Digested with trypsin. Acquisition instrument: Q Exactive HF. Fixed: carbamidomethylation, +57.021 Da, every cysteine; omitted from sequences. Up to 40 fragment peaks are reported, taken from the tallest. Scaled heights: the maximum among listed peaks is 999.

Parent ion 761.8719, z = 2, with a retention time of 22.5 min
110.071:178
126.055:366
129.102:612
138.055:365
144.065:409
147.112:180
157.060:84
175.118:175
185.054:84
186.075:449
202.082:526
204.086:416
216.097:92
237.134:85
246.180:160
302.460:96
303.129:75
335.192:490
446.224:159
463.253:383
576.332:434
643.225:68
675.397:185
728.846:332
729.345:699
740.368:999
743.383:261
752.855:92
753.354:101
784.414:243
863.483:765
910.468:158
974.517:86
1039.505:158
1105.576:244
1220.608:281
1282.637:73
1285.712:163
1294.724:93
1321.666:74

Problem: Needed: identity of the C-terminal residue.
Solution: Lysine, i.e. K.

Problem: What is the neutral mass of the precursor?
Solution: Subtract 1.00728 from the m/z and multiply the result by 2: 1521.729 Da.

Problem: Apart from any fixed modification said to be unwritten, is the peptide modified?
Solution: None to report.

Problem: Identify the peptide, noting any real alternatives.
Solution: SNTDNQTSVIQSTK
Assignment confidence: very high
Lower-ranked matches: nothing close

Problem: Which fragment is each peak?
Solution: 129.102: y1-H2O | 147.112: y1 | 185.054: b2-NH3 | 202.082: b2 | 303.129: b3 | 335.192: y3 | 446.224: y4-NH3 | 463.253: y4 | 576.332: y5 | 643.225: b6-NH3 | 675.397: y6 | 752.855: p-H2O++ | 753.354: p-NH3++ | 863.483: y8 | 974.517: y9-NH3 | 1105.576: y10 | 1220.608: y11 | 1321.666: y12

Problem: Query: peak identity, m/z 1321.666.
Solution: m/z 1321.666 = y12; the last 12 residues (TDNQTSVIQSTK), charge 1+.

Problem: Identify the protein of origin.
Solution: Ran-binding protein 9 (A0A7M7Q309), residues 339 to 352 (other genes whose proteins hold it: 2).